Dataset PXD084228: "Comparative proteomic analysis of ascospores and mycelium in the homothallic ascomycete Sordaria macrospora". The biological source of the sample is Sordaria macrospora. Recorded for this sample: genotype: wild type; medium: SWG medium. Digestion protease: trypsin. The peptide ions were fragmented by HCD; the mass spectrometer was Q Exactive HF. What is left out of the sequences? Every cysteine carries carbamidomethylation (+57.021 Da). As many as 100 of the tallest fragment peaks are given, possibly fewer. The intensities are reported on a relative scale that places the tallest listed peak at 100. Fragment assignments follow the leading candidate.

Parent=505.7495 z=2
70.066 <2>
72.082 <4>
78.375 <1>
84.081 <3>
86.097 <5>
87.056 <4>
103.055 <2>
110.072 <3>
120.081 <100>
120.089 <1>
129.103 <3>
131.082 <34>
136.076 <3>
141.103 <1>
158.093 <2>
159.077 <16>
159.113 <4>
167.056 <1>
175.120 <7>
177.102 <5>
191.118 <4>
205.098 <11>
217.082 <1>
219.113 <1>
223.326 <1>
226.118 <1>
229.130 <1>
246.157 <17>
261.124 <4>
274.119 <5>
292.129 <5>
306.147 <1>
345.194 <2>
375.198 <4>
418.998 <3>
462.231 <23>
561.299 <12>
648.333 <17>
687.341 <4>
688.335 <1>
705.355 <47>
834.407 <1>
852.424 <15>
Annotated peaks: [(175.12, "y1"), (246.16, "y2"), (375.20, "y3"), (462.23, "y4"), (561.30, "y5"), (648.33, "y6"), (705.36, "y7"), (852.42, "y8"), (159.08, "b2"), (306.15, "b3"), (158.09, "y1-NH3"), (229.13, "y2-NH3"), (687.34, "y7-H2O"), (688.34, "y7-NH3"), (834.41, "y8-H2O"), (131.08, "a2"), (177.10, "internal FG-CO"), (191.12, "internal AF-CO"), (205.10, "internal FG"), (217.08, "internal SE"), (219.11, "internal AF"), (274.12, "internal FGS-H2O"), (292.13, "internal FGS"), (72.08, "imm(V)"), (120.08, "imm(F)")]
Ranking: {"SAFGSVSEAR": "99%"}
Chemical formula: C42H67N13O16; Share of listed intensity explained: 89%; Protein: RRM domain-containing protein (SMACR_02147, A0A8S8ZV21); Position in protein: 217-226; Species: Sordaria macrospora; Termini: one end was not made by the enzyme; Stretches of unproven order: S1-A2